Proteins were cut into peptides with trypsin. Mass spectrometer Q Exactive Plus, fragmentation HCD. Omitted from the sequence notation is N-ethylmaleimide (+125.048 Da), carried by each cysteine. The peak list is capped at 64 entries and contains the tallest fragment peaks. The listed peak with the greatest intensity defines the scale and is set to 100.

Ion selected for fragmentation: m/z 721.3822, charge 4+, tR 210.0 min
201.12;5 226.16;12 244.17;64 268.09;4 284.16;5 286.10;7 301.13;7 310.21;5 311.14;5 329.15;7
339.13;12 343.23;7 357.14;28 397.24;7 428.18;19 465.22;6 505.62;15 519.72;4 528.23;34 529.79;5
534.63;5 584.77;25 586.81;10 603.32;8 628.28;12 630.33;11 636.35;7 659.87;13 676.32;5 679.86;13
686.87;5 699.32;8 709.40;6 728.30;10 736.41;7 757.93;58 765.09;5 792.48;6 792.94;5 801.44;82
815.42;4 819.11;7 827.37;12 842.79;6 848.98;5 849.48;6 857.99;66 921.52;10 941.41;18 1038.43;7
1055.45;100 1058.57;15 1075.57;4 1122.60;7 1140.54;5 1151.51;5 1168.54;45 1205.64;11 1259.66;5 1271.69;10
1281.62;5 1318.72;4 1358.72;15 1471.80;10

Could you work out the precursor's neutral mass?
Computed: 2881.500 Da. Method: (m/z − 1.00728) × 4.

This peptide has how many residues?
26 residues in total.

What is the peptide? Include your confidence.
(-17.03)-QSSAAYHVNNLLSPVLFHEALQHVPK
Probability: 99%
Close rivals: nothing close

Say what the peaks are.
244.17 = y2 | 343.23 = y3 | 921.52 = y8 | 1058.57 = y9 | 529.79 = y9²⁺ | 1205.64 = y10 | 603.32 = y10²⁺ | 1318.72 = y11 | 659.87 = y11²⁺ | 709.40 = y12²⁺ | 757.93 = y13²⁺ | 505.62 = y13³⁺ | 801.44 = y14²⁺ | 534.63 = y14³⁺ | 857.99 = y15²⁺ | 819.11 = y21³⁺ | 842.79 = y22³⁺ | 286.10 = b3 | 357.14 = b4 | 428.18 = b5 | 728.30 = b7 | 827.37 = b8 | 941.41 = b9 | 1055.45 = b10 | 528.23 = b10²⁺ | 1168.54 = b11 | 584.77 = b11²⁺ | 1281.62 = b12 | 226.16 = y2-H2O | 792.94 = y14-NH3²⁺ | 848.98 = y15-H2O²⁺ | 268.09 = b3-H2O | 339.13 = b4-H2O | 1038.43 = b10-NH3 | 519.72 = b10-NH3²⁺ | 1151.51 = b11-NH3 | 676.32 = b13-NH3²⁺ | 329.15 = a4 | 1140.54 = a11 | 201.12 = int(LS) | 284.16 = int(SPV) | 301.13 = int(YH) | 310.21 = int(PVL) | 397.24 = int(LSPV) | 465.22 = int(HVNN) | 849.48 = y15-H2O²⁺ M+1

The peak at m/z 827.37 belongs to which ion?
The annotation at m/z 827.37 is b8, which stands for the first 8 residues (QSSAAYHV), charge 1+.

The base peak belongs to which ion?
Peak at m/z 1055.45, assigned b10: the first 10 residues (QSSAAYHVNN), charge 1+.

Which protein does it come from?
Fatty acid synthase (FASN1, B7Z001), residues 869 to 894 (shared; other genes: 1).